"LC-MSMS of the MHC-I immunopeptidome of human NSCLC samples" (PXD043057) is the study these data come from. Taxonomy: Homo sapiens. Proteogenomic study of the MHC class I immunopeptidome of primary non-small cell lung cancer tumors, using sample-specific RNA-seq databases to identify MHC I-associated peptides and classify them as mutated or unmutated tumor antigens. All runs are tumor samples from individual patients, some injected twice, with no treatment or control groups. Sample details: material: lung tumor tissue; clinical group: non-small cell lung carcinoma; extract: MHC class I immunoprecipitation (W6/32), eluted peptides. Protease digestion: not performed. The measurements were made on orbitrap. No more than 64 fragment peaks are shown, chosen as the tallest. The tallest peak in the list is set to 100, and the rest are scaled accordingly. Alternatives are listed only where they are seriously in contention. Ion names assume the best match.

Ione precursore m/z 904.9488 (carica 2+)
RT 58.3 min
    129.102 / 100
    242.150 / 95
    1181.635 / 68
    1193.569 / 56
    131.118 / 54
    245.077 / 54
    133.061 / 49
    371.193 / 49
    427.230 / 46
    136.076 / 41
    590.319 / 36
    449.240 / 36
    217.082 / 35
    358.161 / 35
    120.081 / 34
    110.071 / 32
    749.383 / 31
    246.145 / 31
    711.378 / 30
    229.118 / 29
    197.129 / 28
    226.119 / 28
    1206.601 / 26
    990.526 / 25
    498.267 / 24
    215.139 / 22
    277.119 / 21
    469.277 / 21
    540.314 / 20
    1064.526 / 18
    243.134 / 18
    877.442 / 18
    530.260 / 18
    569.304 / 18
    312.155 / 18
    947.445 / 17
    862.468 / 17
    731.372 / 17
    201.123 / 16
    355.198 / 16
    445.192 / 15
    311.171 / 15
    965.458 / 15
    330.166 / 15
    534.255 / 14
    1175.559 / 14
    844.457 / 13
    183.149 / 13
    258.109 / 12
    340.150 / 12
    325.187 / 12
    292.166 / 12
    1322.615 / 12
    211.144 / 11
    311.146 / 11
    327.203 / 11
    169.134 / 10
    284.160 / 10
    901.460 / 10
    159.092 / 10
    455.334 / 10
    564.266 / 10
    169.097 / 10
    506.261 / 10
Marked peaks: 133.061 -> y1 +N | 246.145 -> y2 +I | 242.150 -> b2 +LQ | 371.193 -> b3 +E | 534.255 -> b4 +Y | 749.383 -> b6 +KS | 862.468 -> b7 +L | 990.526 -> b8 +Q | 1206.601 -> b10 +SE | 229.118 -> y2-NH3 | 358.161 -> y3-NH3 | 731.372 -> b6-H2O | 844.457 -> b7-H2O | 506.261 -> a4 | 312.155 -> internal SEL-H2O | 330.166 -> internal SEL | 445.192 -> internal SELD | 136.076 -> immonium Y
Putative peptide: LQEYKSLQSELDEIN [confident]
Modified residues: none; Molecular formula: C78H125N19O30; Theoretical neutral mass: 1807.8840 Da; Intensity explained: 32%; Backbone bonds with an ion: 9 of 14; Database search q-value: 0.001